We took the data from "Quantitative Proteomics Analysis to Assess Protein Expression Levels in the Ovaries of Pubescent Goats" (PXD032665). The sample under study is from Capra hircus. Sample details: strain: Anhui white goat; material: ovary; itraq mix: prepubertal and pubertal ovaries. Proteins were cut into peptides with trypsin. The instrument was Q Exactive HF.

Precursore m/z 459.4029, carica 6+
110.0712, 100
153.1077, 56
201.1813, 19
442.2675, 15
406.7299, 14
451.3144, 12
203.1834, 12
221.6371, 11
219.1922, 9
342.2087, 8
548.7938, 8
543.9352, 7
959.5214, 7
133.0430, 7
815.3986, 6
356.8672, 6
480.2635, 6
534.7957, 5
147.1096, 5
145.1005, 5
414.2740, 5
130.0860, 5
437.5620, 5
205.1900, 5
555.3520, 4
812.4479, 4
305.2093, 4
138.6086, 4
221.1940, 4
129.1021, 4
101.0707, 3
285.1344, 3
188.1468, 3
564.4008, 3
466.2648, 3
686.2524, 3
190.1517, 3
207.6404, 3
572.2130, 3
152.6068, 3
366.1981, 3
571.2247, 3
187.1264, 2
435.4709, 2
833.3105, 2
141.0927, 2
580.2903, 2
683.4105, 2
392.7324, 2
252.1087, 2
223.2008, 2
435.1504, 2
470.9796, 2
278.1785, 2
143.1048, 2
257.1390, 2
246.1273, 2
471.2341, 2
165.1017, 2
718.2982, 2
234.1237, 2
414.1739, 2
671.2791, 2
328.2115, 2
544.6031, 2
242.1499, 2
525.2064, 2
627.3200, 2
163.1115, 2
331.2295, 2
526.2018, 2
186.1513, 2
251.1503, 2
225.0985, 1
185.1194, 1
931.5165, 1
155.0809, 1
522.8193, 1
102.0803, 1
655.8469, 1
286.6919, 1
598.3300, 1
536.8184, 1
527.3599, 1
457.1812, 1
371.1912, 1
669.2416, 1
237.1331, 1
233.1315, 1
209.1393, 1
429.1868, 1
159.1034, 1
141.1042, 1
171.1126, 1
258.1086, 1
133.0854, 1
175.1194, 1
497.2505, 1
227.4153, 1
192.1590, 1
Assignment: [iTRAQ8plex]-HLQEFHVN[Deamidated]GFDHNFC[Carbamidomethyl]LK[iTRAQ8plex] (prob. 95%)
Molecular formula: C111[13C]14H183N33[15N]2O33S; Calculated mass: 2750.3849 Da; Precursor error: -4.0 ppm; Share of listed intensity explained: 53%; Cleavages seen: 11 of 16; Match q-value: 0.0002; Measured neutral mass: 2750.374 Da
Fragment matches:
mz,ion
101.07,imm Q
110.07,imm H
133.04,imm C(cam)
209.14,internal HV-CO
221.64,b1^2
237.13,internal HV
242.15,internal LQ
252.11,internal HN
257.14,internal FH-CO
258.11,internal QE
278.18,b2^2
285.13,internal FH
305.21,whole tag
342.21,b3^2
366.20,b6^3
371.19,internal LQE
406.73,b4^2
414.17,internal EFH
414.27,a1
435.15,internal N[Deamidated]GFD
437.56,b8^3
442.27,b1
451.31,y1
457.18,internal GFDH
480.26,b5^2
527.36,a2
543.94,b11^3
548.79,b6^2
555.35,b2
564.40,y2
598.33,b7^2
655.85,b8^2
683.41,b3
812.45,b4
815.40,b11^2
959.52,b5